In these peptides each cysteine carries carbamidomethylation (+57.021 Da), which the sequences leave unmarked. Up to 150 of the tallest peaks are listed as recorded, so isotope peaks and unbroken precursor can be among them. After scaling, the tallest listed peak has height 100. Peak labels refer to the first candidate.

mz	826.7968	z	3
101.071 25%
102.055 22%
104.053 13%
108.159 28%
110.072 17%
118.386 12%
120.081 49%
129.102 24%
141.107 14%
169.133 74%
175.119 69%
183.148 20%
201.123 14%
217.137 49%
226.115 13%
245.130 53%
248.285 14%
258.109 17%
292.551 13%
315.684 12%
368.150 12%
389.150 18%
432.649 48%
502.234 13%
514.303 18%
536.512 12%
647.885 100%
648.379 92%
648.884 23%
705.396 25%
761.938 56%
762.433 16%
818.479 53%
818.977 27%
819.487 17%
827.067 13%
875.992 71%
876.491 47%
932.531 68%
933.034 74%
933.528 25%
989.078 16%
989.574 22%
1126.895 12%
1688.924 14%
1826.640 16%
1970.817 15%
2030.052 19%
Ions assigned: y1 +R = 175.119, y4 +PIE = 514.303, y11++ = 647.885, y12++ +D = 705.396, y13++ +L = 761.938, y14++ +I = 818.479, y15++ +D = 875.992, y16++ +L = 932.531, y17++ +L = 989.078, b2 +LM = 245.130, b4 +EQ = 502.234, a2 = 217.137, internal-EQ = 258.109, internal-MEQ = 389.150, Q immonium = 101.071, E immonium = 102.055, M immonium = 104.053, y13++ isotope = 762.433, y14++ isotope = 818.977, y15++ isotope = 876.491, y16++ isotope = 933.034, y16++ 2nd isotope = 933.528, y17++ isotope = 989.574
Proposed sequence: LMEQLLDILDAQLQALRPIER 0.99
Modified residues: none
Molecular formula: C109H188N30O33S
Calculated monoisotopic mass: 2477.3676 Da
Precursor mass error: +0.4 ppm
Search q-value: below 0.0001
Source protein: Adhesion G protein-coupled receptor L1 (Adgrl1, Q80TR1)
Measured neutral mass: 2477.369 Da

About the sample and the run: Sample source (organism): Mus musculus. Conditions of this sample: strain: C57BL/6J; material: hippocampus; time: 7 days after status epilepticus induction. Proteins were cut into peptides with trypsin. These spectra were measured on Q Exactive.